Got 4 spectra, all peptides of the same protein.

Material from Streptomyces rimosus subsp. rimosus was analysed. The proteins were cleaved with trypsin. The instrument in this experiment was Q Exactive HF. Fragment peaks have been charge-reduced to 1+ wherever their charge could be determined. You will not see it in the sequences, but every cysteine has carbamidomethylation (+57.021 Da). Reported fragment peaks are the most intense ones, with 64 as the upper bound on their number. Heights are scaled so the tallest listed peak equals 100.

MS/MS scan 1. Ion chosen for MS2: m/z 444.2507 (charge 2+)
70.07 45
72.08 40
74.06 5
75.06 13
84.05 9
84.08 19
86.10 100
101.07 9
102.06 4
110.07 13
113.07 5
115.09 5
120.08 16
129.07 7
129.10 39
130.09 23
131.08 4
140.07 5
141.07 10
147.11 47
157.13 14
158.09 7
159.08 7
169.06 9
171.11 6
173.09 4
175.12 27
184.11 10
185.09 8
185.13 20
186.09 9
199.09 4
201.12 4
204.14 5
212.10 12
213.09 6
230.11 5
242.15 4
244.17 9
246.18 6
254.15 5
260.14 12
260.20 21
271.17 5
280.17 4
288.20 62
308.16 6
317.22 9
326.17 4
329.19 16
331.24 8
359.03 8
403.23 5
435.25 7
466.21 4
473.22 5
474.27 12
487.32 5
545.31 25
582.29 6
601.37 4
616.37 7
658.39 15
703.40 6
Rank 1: QTLAADLR
ID confidence: 99%
Annotated peaks: imm T 74.06; imm Q-17 84.05; imm L/I 86.10; a1 101.07; y1-17 158.09; y1 175.12; b2-18 212.10; b2-17 213.09; b2 230.11; y2 288.20; b3-17 326.17; y3 403.23; p-18^2+ 435.25; y4 474.27; y5 545.31; b6-18 582.29; y6 658.39

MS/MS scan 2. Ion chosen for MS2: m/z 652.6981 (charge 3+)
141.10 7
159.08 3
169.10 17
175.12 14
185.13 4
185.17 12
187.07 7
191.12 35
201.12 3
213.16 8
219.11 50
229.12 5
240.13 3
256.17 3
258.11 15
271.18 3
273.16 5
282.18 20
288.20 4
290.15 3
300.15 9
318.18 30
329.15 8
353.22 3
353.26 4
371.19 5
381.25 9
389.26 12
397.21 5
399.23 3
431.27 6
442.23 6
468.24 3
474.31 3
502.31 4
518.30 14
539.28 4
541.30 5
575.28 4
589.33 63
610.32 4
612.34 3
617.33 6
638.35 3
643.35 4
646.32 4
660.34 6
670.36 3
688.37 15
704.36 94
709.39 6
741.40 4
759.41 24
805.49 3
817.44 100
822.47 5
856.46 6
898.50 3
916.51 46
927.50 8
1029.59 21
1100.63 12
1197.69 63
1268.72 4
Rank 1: AFVLADAAPALVLDAETLR
ID confidence: 99%
Annotated peaks: internal AP-28 141.10; internal AD-28 159.08; internal AP 169.10; y1 175.12; internal LA 185.13; internal VL-28 185.17; internal AD 187.07; a2 191.12; internal LD-28 201.12; internal VL 213.16; b2 219.11; internal LD 229.12; internal AAP 240.13; internal ADA 258.11; y2-17 271.18; internal PAL 282.18; y2 288.20; internal LAD 300.15; b3 318.18; internal ADAA 329.15; internal APAL 353.22; internal LADA 371.19; internal PALV 381.25; internal VLAD 399.23; b4 431.27; b5 502.31; y4 518.30; y5 589.33; b6 617.33; b7-18 670.36; b7 688.37; y6 704.36; b8-18 741.40; b8 759.41; y7 817.44; b9 856.46; y8-18 898.50; y8 916.51; b10 927.50; y9 1029.59; y10 1100.63; y11 1197.69; y12 1268.72

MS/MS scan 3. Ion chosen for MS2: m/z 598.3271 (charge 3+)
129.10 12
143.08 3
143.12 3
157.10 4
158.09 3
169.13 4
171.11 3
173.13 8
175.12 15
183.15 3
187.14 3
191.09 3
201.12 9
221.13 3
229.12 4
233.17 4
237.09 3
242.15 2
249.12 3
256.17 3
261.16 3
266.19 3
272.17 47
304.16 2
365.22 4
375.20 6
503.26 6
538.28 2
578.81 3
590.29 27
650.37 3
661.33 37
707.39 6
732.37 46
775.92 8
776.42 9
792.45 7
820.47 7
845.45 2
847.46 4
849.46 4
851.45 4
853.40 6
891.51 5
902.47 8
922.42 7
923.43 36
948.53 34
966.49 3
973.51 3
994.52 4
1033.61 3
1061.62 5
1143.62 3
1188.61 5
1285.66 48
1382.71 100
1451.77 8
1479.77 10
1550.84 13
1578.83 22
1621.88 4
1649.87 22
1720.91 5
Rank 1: GVVVSHAGLAGLAASQAER
ID confidence: 98%
Annotated peaks: a2 129.10; b2 157.10; y1-17 158.09; y1 175.12; internal AGL 242.15; b3 256.17; y2 304.16; y3 375.20; y4 503.26; y5 590.29; b7 650.37; y6 661.33; b8 707.39; y7 732.37; b9 820.47; y8 845.45; b10 891.51; y9 902.47; b11 948.53; y10 973.51; b12 1061.62; y12 1143.62

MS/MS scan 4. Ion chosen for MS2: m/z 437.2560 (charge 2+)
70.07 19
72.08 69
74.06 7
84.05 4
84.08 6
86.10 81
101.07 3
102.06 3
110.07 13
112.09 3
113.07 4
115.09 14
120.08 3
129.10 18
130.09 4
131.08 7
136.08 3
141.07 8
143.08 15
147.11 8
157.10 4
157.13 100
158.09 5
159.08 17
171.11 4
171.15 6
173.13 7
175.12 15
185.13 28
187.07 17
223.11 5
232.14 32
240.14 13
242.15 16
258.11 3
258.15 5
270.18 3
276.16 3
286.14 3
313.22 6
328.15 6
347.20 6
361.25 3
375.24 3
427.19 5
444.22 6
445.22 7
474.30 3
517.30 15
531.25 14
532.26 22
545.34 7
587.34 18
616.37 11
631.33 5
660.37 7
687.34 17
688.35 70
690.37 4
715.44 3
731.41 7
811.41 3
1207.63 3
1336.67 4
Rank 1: GTVVGIAEK
ID confidence: 99%
Annotated peaks: imm V 72.08; imm T 74.06; imm E-18 84.05; imm K-17 84.08; imm L/I 86.10; imm E 102.06; y1-18 129.10; y1-17 130.09; a2 131.08; b2-18 141.07; y1 147.11; b2 159.08; b3-18 240.14; internal GIA 242.15; b3 258.15; internal VGI 270.18; y2 276.16; y3 347.20; y5 517.30; y6 616.37; y7 715.44

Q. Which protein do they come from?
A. Tyrocidine synthase 3 (tycC3, A0ABY3YY77).